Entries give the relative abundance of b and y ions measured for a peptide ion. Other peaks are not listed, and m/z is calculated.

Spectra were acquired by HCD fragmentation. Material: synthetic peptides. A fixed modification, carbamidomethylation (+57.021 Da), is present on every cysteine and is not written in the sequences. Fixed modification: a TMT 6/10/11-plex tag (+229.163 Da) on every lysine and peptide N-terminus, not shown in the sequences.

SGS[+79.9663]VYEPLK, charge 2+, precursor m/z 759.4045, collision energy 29
586.41,1.00 <y3+>;376.28,0.46 <y1+>;715.46,0.21 <y4+>;878.52,0.21 <y5+>;932.40,0.20 <b6+>;977.59,0.19 <y6+>;
317.20,0.12 <b1+>;374.22,0.12 <b2+>;803.35,0.08 <b5+>;489.36,0.04 <y2+>;541.22,0.04 <b3+>;640.29,0.02 <b4+>;
1142.53,0.02 <b8+>

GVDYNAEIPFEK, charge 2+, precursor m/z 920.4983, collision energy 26
749.44,1.00 <y4+>;501.29,0.62 <b3+>;1091.56,0.58 <b8+>;376.28,0.42 <y1+>;978.47,0.41 <b7+>;1339.71,0.24 <y9+>;
862.52,0.17 <y5+>;778.39,0.13 <b5+>;1464.72,0.12 <b11+>;386.26,0.11 <b2+>;849.43,0.10 <b6+>;505.32,0.09 <y2+>;
664.35,0.09 <b4+>;991.57,0.09 <y6+>;1062.60,0.09 <y7+>;1176.65,0.07 <y8+>;1454.74,0.06 <y10+>;287.19,0.05 <b1+>;
1188.61,0.02 <b9+>;1335.68,0.02 <b10+>;652.39,0.01 <y3+>

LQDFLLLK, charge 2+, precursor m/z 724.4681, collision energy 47
586.34,1.00 <b3+>;376.28,0.52 <y1+>;343.25,0.41 <b1+>;733.41,0.41 <b4+>;489.36,0.24 <y2+>;846.49,0.22 <b5+>;
471.31,0.20 <b2+>;602.44,0.20 <y3+>;959.58,0.08 <b6+>;715.53,0.05 <y4+>;862.60,0.05 <y5+>

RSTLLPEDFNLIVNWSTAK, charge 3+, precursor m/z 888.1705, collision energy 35
701.88,1.00 <b10++>;758.42,0.55 <b11++>;635.39,0.42 <y4+>;376.28,0.40 <y1+>;571.32,0.39 <b8++>;935.51,0.30 <y6+>;
1034.58,0.29 <y7+>;644.86,0.19 <b9++>;821.47,0.19 <y5+>;447.31,0.18 <y2+>;548.36,0.18 <y3+>;800.52,0.17 <b5+>;
814.96,0.17 <b12++>;921.52,0.12 <b14++>;1141.64,0.12 <b8+>;687.90,0.08 <y10++>;1402.75,0.08 <b10+>;864.50,0.07 <b13++>;
1147.67,0.07 <y8+>;1515.84,0.06 <b11+>;513.81,0.05 <b7++>;687.44,0.05 <b4+>;400.76,0.04 <b5++>

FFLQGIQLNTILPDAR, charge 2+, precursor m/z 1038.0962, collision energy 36
246.16,1.00 <y2+>;524.31,0.38 <b2+>;377.24,0.33 <b1+>;765.45,0.29 <b4+>;1310.74,0.29 <y12+>;637.39,0.25 <b3+>;
458.24,0.22 <y4+>;822.47,0.22 <b5+>;935.56,0.22 <b6+>;1438.80,0.20 <y13+>;1063.61,0.18 <b7+>;1140.64,0.14 <y10+>;
1551.89,0.14 <y14+>;175.12,0.13 <y1+>;1698.95,0.13 <y15+>;571.32,0.09 <y5+>;1290.74,0.09 <b9+>;1617.96,0.09 <b12+>;
1012.58,0.05 <y9+>;1176.70,0.05 <b8+>;785.45,0.04 <y7+>;899.49,0.04 <y8+>;1391.79,0.04 <b10+>

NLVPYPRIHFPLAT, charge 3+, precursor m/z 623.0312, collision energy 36
660.39,1.00 <b9++>;733.93,0.72 <b10++>;556.37,0.23 <b3+>;457.30,0.21 <b2+>;120.07,0.07 <y1+>;535.32,0.07 <b7++>;
591.86,0.07 <b8++>;839.00,0.07 <b12++>;401.24,0.06 <y4+>;344.21,0.05 <b1+>;191.10,0.04 <y2+>;782.45,0.04 <b11++>;
816.48,0.04 <b5+>;874.51,0.02 <b13++>;1051.60,0.02 <y9+>;1311.72,0.02 <y11+>

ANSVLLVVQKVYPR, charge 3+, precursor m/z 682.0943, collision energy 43
601.35,1.00 <b4+>;714.43,0.95 <b5+>;502.28,0.74 <b3+>;827.52,0.51 <b6+>;272.17,0.46 <y2+>;301.21,0.43 <b1+>;
175.12,0.30 <y1+>;415.25,0.28 <b2+>;1118.69,0.25 <y7+>;435.24,0.22 <y3+>;926.59,0.21 <b7+>;755.99,0.17 <b10++>;
1217.76,0.17 <y8+>;534.30,0.15 <y4+>;1019.62,0.14 <y6+>;1330.84,0.13 <y9+>;559.85,0.11 <y7++>;722.47,0.10 <y10++>;
1443.92,0.10 <y10+>;609.38,0.09 <y8++>;891.56,0.09 <y5+>;510.31,0.07 <y6++>;665.92,0.07 <y9++>;805.52,0.07 <b11++>;
1025.66,0.06 <b8+>;935.58,0.05 <b13++>;446.28,0.04 <y5++>;872.54,0.04 <y13++>;815.52,0.03 <y12++>;887.06,0.03 <b12++>;
1153.71,0.03 <b9+>;772.00,0.02 <y11++>;1542.99,0.02 <y11+>